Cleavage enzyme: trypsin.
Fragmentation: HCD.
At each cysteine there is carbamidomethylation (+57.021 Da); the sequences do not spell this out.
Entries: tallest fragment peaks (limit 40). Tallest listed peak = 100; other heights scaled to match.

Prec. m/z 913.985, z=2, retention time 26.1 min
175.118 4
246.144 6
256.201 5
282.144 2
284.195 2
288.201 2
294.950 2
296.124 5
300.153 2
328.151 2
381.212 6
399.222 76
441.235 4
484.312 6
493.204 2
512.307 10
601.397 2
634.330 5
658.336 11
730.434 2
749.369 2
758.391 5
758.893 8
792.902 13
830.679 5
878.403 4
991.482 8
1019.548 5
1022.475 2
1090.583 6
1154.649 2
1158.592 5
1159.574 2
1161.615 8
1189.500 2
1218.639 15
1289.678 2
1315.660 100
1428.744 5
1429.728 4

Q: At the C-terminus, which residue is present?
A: Arginine, i.e. R.

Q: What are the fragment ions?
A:
175.118 → y1
284.195 → internal GII
288.201 → y2
381.212 → b3-H2O
399.222 → b3
484.312 → a4
512.307 → b4
634.330 → y5
658.336 → y12++
749.369 → y6
878.403 → y7
991.482 → y8
1315.660 → y12
1428.744 → y13

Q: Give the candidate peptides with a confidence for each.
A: [+42.0106]-VEKIPGGIIEDSCVLR
Estimated confidence: firm, 99%

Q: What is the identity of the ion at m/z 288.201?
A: The peak at m/z 288.201 belongs to y2, i.e. the last 2 residues (LR), charge 1+.

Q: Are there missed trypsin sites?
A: 1 missed: after K3.